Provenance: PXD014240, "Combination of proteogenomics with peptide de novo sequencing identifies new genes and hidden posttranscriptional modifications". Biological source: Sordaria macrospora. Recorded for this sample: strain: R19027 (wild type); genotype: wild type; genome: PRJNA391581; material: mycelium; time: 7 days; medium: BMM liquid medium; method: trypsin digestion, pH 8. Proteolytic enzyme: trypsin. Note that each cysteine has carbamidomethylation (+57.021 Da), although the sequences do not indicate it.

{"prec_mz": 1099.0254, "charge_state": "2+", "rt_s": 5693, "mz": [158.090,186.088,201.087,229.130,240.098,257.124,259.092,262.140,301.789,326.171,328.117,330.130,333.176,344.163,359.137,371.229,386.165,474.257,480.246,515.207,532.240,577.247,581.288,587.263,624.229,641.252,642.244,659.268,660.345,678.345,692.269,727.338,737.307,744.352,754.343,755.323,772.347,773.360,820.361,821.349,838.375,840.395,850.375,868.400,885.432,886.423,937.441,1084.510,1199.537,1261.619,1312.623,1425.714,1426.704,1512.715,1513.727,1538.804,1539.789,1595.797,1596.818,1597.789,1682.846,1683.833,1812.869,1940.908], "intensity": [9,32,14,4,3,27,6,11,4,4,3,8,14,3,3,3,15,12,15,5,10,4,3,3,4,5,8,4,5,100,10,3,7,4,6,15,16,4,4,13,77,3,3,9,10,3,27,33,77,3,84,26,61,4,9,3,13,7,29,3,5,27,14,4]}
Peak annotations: 262.14 y2 +DK, 333.18 y3 +A, 480.25 y4 +F, 581.29 y5 +T, 678.35 y6 +P, 838.38 y7 +C, 937.44 y8 +V, 1084.51 y9 +F, 1199.54 y10 +D, 1312.62 y11 +L, 1425.71 y12 +L, 1538.80 y13 +L, 1595.80 y14 +G, 1682.85 y15 +S, 1940.91 y17 +EE, 186.09 b2 +NA, 257.12 b3 +A, 386.17 b4 +E, 515.21 b5 +E, 659.27 b7 +SG, 772.35 b8 +L, 885.43 b9 +L, 660.35 y6-H2O, 820.36 y7-H2O, 821.35 y7-NH3, 240.10 b3-NH3, 641.25 b7-H2O, 642.24 b7-NH3, 754.34 b8-H2O, 755.32 b8-NH3, 868.40 b9-NH3, 158.09 a2, 229.13 a3, 744.35 a8, 201.09 internal AE, 259.09 internal EE, 330.13 internal AEE, 359.14 internal CPT, 371.23 internal SGLL, 532.24 internal PTFAD
Sequences that fit: {"NAAEESGLLLDFVCPTFADK": 0.99}
Molecular formula: C97H149N23O33S
Calculated monoisotopic mass: 2196.0409 Da
Explained intensity: 76%
Backbone bonds with an ion: 17 of 19
Observed mass: 2196.036 Da
Order not fixed by the main ion series: N1-A2, D19-K20